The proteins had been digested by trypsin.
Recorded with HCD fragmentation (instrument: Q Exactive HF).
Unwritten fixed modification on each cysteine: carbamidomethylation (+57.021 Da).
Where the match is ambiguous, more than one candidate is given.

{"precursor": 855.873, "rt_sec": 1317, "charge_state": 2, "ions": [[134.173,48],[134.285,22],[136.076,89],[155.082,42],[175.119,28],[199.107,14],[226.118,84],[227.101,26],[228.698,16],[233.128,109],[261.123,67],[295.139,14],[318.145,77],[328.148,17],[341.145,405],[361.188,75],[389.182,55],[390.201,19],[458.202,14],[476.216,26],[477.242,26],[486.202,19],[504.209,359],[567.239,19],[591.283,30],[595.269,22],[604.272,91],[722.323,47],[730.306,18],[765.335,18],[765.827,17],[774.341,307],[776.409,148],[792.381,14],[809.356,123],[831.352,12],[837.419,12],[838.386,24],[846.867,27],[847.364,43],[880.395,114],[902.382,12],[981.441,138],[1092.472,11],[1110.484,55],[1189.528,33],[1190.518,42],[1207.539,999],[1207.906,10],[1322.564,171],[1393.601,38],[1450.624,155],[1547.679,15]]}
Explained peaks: imm(Y) (136.076), int. PG (155.082), y1 (175.119), int. PE-CO (199.107), int. PGA (226.118), int. PE (227.101), a2 (233.128), b2 (261.123), b3 (318.145), int. PET (328.148), int. PGAD (341.145), a4 (361.188), b4 (389.182), a5 (476.216), y5 (477.242), b5-H2O (486.202), b5 (504.209), int. PGADPE (567.239), y6 (591.283), y12-H2O++ (595.269), y12++ (604.272), y7 (722.323), b7 (730.306), y16-H2O++ (765.335), y16-NH3++ (765.827), y16++ (774.341), y8 (809.356), b8 (831.352), prec-H2O++ (846.867), prec-NH3++ (847.364), y9 (880.395), b9 (902.382), y10 (981.441), y11-H2O (1092.472), y11 (1110.484), y12-H2O (1189.528), y12-NH3 (1190.518), y12 (1207.539), y13 (1322.564), y14 (1393.601), y15 (1450.624), y16 (1547.679)
Candidate: YPGADPETASMNSGASR
ID confidence: 0.99
Runners-up: none
Theoretical neutral mass: 1709.7315 Da
Intensity explained: 92%
Backbone bonds with an ion: 13 of 16
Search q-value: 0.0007
Neutral mass: 1709.731 Da
Residues whose order the peaks leave open: S13-S16